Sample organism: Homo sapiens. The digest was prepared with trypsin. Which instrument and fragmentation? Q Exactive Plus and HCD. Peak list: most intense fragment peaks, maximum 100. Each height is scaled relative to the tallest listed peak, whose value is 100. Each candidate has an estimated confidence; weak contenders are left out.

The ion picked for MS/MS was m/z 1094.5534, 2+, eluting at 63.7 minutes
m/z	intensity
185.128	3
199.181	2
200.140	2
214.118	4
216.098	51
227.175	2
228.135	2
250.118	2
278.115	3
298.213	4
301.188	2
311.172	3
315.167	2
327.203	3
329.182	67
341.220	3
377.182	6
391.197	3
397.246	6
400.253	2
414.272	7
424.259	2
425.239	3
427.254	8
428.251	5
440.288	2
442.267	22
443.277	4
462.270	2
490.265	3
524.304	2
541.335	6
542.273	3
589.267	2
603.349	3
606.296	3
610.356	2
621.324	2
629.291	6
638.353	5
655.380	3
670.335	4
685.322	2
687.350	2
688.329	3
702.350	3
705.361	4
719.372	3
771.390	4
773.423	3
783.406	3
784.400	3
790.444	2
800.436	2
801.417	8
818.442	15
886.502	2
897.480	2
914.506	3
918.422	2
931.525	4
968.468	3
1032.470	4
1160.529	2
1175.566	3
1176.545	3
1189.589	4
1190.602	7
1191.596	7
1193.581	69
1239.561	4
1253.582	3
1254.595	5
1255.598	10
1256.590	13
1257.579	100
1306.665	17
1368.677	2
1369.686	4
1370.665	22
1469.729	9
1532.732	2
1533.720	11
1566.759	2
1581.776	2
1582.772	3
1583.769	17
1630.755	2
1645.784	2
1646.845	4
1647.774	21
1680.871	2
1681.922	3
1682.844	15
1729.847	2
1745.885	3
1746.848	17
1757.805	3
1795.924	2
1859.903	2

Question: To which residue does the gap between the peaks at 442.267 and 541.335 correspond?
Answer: For a gap of 99.068, the match is valine (V), with residue mass 99.068.

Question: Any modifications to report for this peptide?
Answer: Yes - oxidation on M12 and a heavy SILAC label on R18.

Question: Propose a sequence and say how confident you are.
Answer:
  TNLIVNYLPQNM[Oxidation]TQDELR[Label:13C(6)15N(4)] (99%)

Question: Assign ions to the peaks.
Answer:
  185.128 y_1
  199.181 internal LI-28
  200.140 internal NL-28
  214.118 internal VN
  216.098 b_2
  227.175 internal LI
  228.135 internal NL
  250.118 internal NY-28
  278.115 internal NY
  298.213 y_2
  301.188 a_3
  311.172 b_3-18
  327.203 internal IVN
  329.182 b_3
  341.220 internal NLI
  377.182 internal VNY
  391.197 internal NYL
  414.272 a_4
  424.259 b_4-18
  425.239 b_4-17
  427.254 y_3
  440.288 internal NLIV
  442.267 b_4
  490.265 internal IVNY
  524.304 b_5-17
  541.335 b_5
  542.273 y_4
  629.291 y_10^2
  638.353 b_6-17
  655.380 b_6
  670.335 y_5
  771.390 y_6
  790.444 a_7
  800.436 b_7-18
  801.417 b_7-17
  818.442 b_7
  914.506 b_8-17
  918.422 y_7
  931.525 b_8
  968.468 y_8-64
  1032.470 y_8
  1160.529 y_9
  1193.581 y_10-64
  1239.561 y_10-18
  1257.579 y_10
  1306.665 y_11-64
  1370.665 y_11
  1469.729 y_12-64
  1533.720 y_12
  1583.769 y_13-64
  1630.755 y_13-17
  1646.845 b_14
  1647.774 y_13
  1682.844 y_14-64
  1746.848 y_14
  1795.924 y_15-64
  1859.903 y_15

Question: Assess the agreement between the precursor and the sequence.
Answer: With a calculated m/z of 1094.5507, the error comes to +2.4 ppm.

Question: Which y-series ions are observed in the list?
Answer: y1, y2, y3, y4, y5, y6, y7, y8, y9, y10, y11, y12, y13, y14 and y15.